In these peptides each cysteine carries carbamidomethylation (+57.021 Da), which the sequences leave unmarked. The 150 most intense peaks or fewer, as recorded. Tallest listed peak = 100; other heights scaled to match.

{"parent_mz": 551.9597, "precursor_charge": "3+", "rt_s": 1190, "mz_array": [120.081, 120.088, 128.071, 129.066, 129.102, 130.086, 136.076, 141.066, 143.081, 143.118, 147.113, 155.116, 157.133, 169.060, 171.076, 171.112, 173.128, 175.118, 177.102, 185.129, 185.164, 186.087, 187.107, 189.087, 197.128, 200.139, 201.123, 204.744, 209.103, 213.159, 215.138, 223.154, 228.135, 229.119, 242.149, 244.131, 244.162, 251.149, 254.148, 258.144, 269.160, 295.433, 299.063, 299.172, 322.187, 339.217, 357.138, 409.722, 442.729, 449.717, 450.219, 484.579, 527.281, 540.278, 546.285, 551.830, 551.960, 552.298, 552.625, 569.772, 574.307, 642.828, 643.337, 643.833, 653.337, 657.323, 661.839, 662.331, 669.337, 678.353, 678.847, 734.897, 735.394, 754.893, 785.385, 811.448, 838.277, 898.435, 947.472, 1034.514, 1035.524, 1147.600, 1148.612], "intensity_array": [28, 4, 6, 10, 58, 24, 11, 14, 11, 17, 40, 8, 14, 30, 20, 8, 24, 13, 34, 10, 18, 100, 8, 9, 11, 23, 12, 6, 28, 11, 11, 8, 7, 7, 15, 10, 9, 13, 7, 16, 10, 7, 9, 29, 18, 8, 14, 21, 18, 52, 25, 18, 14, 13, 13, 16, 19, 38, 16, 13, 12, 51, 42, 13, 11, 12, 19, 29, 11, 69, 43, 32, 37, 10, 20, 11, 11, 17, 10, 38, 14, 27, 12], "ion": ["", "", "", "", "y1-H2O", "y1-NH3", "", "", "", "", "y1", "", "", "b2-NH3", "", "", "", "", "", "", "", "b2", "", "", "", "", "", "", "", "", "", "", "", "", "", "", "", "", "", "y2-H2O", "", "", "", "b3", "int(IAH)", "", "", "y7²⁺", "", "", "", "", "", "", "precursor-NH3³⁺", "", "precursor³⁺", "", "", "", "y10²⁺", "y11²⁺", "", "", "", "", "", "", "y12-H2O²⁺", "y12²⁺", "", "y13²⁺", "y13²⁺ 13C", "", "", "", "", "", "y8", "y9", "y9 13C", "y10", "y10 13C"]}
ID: GQIAHLSELRESGEK, 99%
Modifications: none; Theoretical neutral mass: 1652.8482 Da; Precursor error: +5.5 ppm; Share of listed intensity explained: 42%; Cleavages seen: 8 of 14; Source protein: Alcohol dehydrogenase, iron-dependent (ANACAC_01371, B0MCS9); Location: 17-31; Species: Anaerostipes caccae; Observed mass: 1652.857 Da; Order taken from the database: G1-Q2, L9-E14

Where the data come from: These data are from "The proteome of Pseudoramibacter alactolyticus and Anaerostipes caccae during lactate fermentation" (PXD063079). The study covers Anaerostipes caccae and Pseudoramibacter alactolyticus. The sample: material: cells; time: mid-exponential phase. The sample was digested using trypsin. Setup: Q Exactive, HCD.